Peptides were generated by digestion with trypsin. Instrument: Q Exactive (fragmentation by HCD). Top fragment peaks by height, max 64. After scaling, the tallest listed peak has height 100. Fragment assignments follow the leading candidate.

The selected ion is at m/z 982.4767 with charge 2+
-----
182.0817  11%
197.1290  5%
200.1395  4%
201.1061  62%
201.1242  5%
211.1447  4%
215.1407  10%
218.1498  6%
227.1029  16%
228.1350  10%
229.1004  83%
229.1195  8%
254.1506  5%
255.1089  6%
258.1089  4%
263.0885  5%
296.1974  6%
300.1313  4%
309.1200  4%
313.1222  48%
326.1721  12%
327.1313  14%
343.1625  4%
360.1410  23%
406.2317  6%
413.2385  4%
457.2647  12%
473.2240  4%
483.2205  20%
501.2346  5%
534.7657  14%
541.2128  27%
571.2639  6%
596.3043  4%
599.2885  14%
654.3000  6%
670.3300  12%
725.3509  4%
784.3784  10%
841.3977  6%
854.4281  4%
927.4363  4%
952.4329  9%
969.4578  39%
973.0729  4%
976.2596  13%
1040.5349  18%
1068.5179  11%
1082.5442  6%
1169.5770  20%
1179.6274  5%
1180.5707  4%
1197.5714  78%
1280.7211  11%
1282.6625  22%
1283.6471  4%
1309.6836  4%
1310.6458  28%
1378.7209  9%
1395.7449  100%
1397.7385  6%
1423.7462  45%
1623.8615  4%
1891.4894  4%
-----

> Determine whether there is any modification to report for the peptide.
None.

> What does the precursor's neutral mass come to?
The value is 1962.939 Da, the product of (m/z − 1.00728) and 2.

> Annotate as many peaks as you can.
[(182.0817, "y1 +Y"), (313.1222, "y2 +M"), (541.2128, "y4 +PM"), (654.3000, "y5 +L"), (1180.5707, "y10"), (571.2639, "b5"), (670.3300, "b6 +V"), (784.3784, "b7 +N"), (841.3977, "b8 +G"), (969.4578, "b9 +Q"), (1068.5179, "b10 +V"), (534.7657, "b10^2"), (1197.5714, "b11 +E"), (599.2885, "b11^2"), (1310.6458, "b12 +I"), (1423.7462, "b13 +L"), (255.1089, "b2-NH3"), (952.4329, "b9-NH3"), (1040.5349, "a10"), (1169.5770, "a11"), (1282.6625, "a12"), (1395.7449, "a13"), (300.1313, "internal-NGQ"), (360.1410, "internal-PMM"), (473.2240, "internal-LPMM")]

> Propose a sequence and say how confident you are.
#1 DRPMAVNGQVEILPMMY [near certain]